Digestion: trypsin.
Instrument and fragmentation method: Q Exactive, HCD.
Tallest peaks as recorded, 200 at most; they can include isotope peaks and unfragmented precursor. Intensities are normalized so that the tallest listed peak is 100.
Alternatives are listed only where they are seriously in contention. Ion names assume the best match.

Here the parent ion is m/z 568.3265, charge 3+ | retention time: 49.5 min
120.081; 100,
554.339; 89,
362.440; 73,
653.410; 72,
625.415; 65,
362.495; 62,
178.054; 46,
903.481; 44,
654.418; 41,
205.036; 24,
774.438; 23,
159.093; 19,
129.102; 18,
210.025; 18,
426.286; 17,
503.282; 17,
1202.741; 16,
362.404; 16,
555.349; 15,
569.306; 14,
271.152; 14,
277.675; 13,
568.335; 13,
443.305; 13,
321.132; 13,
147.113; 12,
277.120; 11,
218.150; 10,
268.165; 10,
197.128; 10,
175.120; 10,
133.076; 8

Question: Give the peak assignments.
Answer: 147.113 (y_1) | 218.150 (y_2) | 503.282 (y_5) | 774.438 (y_8) | 903.481 (y_9) | 426.286 (b_4) | 554.339 (b_5) | 277.675 (b_5++) | 653.410 (b_6) | 129.102 (y_1-H2O) | 625.415 (a_6) | 277.120 (internal FE) | 120.081 (imm(F)) | 654.418 (b_6 isotope)

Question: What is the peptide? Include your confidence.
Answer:
1) RAVVQVFEGTIGIDAK [0.99]

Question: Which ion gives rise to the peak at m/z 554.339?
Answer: The identity of the m/z 554.339 peak is b_5: the first 5 residues (RAVVQ), charge 1+.

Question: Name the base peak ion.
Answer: m/z 120.081 is labelled imm(F), which refers to the immonium ion of phenylalanine.

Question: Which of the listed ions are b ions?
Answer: b4, b5 and b6.